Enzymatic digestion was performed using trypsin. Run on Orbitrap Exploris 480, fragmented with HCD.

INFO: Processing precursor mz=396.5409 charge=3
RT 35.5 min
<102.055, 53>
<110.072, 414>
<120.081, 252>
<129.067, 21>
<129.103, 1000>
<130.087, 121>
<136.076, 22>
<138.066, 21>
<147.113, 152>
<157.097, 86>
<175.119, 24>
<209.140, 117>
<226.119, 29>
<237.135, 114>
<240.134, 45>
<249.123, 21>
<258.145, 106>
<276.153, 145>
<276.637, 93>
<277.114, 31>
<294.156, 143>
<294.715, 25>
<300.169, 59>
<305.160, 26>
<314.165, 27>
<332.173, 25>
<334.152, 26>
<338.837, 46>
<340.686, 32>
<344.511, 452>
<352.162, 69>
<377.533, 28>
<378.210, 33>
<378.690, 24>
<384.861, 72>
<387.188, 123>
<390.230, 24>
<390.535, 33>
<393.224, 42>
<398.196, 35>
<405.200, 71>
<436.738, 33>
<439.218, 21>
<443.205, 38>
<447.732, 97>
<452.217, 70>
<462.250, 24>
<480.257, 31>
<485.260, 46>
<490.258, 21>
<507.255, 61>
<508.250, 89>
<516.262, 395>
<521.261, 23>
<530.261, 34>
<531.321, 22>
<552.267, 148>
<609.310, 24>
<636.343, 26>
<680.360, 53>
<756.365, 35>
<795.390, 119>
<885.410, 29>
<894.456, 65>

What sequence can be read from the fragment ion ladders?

Precursor m/z 396.5409 at 3+ works out to 1186.601 Da neutral mass.

y series read C-terminus first; origin at water plus a proton (19.018):
y1 147.113: +128.095 = K
y2 276.153: +129.040 = E
y3 405.200: +129.047 = E
y4 552.267: +147.067 = F
y5 680.360: +128.093 = K
y6 795.390: +115.030 = D
y7 894.456: +99.066 = V
Final y -> MH+: 293.15 = perhaps H + R (order unknown)

The b series goes from the N-terminus, and its starting value is a proton (1.007):
b? 157.097: +156.090 = perhaps R, or G + V (order unknown)
b? 294.156: +137.059 = H
b? 393.224: +99.068 = V
b? 508.250: +115.026 = D
b? 636.343: +128.093 = K

Putting the steps together: <gap 156.090>HVDKFEEK. This is not a full sequence.

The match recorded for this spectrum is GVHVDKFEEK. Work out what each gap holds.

GV accounts for the 156.090 gap (calc. 156.090).
Its calculated mass is 1186.598 Da, and the precursor gives 1186.601.

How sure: firm, 99%
Fragment ions: 102.055 is E immonium | 110.072 is H immonium | 120.081 is F immonium | 129.103 is a2 | 130.087 is y1-NH3 | 147.113 is y1 | 157.097 is b2 | 209.140 is internal VH-CO | 237.135 is internal VH | 258.145 is y2-H2O | 276.153 is y2 | 276.637 is y4++ | 294.156 is b3 | 332.173 is y5-NH3++ | 340.686 is y5++ | 344.511 is y8+++ | 352.162 is internal HVD | 377.533 is y9+++ | 387.188 is y3-H2O | 390.535 is parent-H2O+++ | 393.224 is b4 | 398.196 is y6++ | 405.200 is y3 | 439.218 is y7-NH3++ | 447.732 is y7++ | 480.257 is a5 | 507.255 is y8-H2O++ | 508.250 is b5 | 516.262 is y8++ | 552.267 is y4 | 636.343 is b6 | 680.360 is y5 | 795.390 is y6 | 894.456 is y7